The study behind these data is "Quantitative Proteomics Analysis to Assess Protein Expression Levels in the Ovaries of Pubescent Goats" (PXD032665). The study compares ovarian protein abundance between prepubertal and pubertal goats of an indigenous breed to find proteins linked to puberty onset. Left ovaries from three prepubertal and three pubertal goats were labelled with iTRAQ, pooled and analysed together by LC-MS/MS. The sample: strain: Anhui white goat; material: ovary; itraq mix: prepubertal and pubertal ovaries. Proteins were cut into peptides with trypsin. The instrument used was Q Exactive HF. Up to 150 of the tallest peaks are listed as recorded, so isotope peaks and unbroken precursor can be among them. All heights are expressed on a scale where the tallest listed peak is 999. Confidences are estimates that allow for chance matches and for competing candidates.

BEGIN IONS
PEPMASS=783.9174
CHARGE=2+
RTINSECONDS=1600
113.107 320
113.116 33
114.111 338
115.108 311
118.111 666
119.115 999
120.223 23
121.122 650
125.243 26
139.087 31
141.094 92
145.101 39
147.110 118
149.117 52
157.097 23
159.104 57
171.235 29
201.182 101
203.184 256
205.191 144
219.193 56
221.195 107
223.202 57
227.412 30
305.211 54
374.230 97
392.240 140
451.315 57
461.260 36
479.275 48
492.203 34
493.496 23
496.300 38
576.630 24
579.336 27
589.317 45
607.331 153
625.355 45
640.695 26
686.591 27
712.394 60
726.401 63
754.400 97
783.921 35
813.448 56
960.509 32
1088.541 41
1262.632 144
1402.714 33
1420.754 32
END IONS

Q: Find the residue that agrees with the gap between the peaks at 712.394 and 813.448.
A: Observed difference: 101.054. Matching residue: threonine (T). Residue mass: 101.048.

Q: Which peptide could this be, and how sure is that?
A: (+304.21)-SSQFTSC(+71.04)K(+304.21), probability 90%

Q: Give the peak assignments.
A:
* 119.12 = reporter
* 118.11 = reporter
* 121.12 = reporter
* 114.11 = reporter
* 113.11 = reporter
* 115.11 = reporter
* 607.33 = b3
* 392.24 = b1
* 754.40 = b4
* 726.40 = a4
* 712.39 = y3
* 451.32 = y1
* 813.45 = y4
* 305.21 = tag ion
* 479.28 = b2
* 589.32 = b3-H2O
* 625.36 = y2
* 461.26 = b2-H2O
* 783.92 = precursor²⁺
* 113.12 = reporter
* 960.51 = y5
* 579.34 = a3

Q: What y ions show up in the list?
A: y1, y2, y3, y4 and y5.

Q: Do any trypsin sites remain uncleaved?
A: None were missed.

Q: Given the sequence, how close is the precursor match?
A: m/z calculated: 783.9239. Resulting error: -8.3 ppm.